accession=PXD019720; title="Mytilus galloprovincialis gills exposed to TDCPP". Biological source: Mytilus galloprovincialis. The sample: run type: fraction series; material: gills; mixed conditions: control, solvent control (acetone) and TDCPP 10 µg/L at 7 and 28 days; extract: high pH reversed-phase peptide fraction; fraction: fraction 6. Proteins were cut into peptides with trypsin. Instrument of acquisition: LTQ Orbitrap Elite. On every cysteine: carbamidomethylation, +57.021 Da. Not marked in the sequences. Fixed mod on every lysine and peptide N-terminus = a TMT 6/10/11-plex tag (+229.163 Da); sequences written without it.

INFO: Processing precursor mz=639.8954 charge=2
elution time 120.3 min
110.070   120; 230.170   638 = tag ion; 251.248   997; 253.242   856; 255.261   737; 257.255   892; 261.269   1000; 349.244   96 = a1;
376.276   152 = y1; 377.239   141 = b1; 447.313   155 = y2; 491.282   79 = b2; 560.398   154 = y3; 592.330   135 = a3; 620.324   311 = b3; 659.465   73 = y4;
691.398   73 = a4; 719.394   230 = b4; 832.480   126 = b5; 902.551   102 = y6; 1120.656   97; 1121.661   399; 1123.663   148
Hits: {"FNEVLAK": "almost certain"}
Modified residues: only the fixed ones
Theoretical neutral mass: 1277.7749 Da
Precursor mass error: +1.0 ppm
Share of listed intensity explained: 32%
Backbone bonds with an ion: 6 of 6
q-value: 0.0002
From protein: 26S proteasome regulatory subunit RPN3 (MGAL_10B088474, A0A8B6GHX0)